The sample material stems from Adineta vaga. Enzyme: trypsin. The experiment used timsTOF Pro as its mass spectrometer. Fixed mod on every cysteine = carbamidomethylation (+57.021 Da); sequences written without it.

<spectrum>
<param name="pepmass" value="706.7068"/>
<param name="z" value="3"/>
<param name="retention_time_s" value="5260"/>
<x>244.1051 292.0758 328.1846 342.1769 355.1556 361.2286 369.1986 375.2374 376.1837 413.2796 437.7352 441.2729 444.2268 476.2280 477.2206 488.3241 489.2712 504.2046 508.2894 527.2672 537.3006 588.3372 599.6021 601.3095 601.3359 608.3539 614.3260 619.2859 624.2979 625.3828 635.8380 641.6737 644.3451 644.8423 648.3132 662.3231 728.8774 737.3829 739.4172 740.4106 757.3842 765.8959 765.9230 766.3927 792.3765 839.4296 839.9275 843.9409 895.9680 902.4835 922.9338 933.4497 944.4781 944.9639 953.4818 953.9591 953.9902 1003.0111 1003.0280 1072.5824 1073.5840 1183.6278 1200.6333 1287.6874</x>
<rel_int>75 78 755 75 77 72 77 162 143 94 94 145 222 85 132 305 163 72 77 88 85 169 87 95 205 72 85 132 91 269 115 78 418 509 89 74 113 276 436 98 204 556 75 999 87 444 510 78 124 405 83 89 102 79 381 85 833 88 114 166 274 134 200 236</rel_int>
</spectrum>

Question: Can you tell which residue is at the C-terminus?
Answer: R (arginine).

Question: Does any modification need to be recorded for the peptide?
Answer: No, nothing to report.

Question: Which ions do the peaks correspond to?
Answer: 766.3927 y13++ iso1; 953.9902 y16++ iso1; 328.1846 b3; 765.8959 y13++; 839.9275 y14++ iso1; 644.8423 y11++ iso1; 839.4296 y14++; 739.4172 y6; 644.3451 y11++; 902.4835 y7; 953.4818 y16++; 488.3241 y4; 737.3829 y12++; 625.3828 y5; 1287.6874 y11; 757.3842 y13-NH3++; 1200.6333 y10; 588.3372 b5; 1072.5824 y9; 375.2374 y3; 441.2729 b4; 376.1837 internal DLF; 1183.6278 y10-NH3; 895.9680 y15++; 635.8380 y11-NH3++; 728.8774 y12-NH3++; 944.4781 y16-H2O++; 1003.0111 y17++; 944.9639 y16-NH3++; 508.2894 y8++; 608.3539 y5-NH3

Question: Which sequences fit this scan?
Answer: LVDLFGWSQGIYNHITVR
Posterior probability: 0.99

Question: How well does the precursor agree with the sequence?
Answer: The calculated value is m/z 706.7092, and the resulting error is -3.4 ppm.

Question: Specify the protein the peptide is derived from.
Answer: Class II aldolase/adducin N-terminal domain-containing protein (EDS130_LOCUS2695, A0A813PZC4, Adineta ricciae), residues 146 to 163; number of other genes with the same peptide: 10.

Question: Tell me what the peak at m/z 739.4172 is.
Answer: It is y6 at m/z 739.4172: the last 6 residues (NHITVR), charge 1+.

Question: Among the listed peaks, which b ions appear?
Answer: b3, b4 and b5.